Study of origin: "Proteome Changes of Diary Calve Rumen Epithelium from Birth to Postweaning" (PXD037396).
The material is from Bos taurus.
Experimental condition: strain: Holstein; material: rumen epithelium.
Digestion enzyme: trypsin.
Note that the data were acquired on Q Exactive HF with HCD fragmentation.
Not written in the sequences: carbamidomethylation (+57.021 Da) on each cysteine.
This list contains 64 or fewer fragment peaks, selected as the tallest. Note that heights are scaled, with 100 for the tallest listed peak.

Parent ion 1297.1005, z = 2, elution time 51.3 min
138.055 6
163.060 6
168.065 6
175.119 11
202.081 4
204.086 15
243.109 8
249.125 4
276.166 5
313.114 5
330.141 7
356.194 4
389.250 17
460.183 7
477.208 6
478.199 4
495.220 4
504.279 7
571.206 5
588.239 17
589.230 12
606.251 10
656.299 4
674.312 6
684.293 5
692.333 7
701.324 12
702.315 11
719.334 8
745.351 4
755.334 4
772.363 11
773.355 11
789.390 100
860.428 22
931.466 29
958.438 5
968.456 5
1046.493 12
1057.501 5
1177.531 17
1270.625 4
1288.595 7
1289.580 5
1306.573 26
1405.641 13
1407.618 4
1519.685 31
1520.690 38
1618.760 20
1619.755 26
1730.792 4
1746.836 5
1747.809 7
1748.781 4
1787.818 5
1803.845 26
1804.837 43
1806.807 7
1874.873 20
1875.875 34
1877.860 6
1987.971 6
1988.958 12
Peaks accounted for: no ion series assigned
Candidates: unidentified
Observed mass: 2592.186 Da